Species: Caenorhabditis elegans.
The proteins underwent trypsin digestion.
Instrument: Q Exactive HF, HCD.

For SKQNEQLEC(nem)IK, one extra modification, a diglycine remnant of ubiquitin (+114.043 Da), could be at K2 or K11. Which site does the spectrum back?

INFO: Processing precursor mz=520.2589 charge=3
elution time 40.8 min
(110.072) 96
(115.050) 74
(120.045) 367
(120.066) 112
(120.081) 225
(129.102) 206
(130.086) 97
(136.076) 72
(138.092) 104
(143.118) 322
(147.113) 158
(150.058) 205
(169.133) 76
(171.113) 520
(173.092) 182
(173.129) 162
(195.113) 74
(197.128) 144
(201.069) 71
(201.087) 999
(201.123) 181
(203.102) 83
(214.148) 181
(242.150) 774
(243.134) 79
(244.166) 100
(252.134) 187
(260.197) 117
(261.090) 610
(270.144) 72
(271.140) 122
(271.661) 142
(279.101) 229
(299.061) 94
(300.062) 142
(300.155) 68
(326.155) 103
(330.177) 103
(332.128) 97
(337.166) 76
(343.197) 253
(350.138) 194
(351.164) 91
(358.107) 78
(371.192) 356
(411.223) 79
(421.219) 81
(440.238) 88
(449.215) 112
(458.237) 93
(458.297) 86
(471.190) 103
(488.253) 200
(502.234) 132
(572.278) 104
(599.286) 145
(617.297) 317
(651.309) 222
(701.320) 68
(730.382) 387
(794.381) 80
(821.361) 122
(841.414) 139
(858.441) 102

Compatible with y3 at 488.253, y4 at 617.297 and y5 at 730.382: K2. Not compatible: K11. The location is K2: SK(gg)QNEQLEC(nem)IK.

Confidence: 90%
Peaks accounted for: 147.113 y1 | 260.197 y2 | 488.253 y3 | 617.297 y4 | 730.382 y5 | 858.441 y6 | 330.177 b2 | 458.237 b3 | 572.278 b4 | 701.320 b5 | 351.164 b5²⁺ | 129.102 y1-H2O | 130.086 y1-NH3 | 599.286 y4-H2O | 841.414 y6-NH3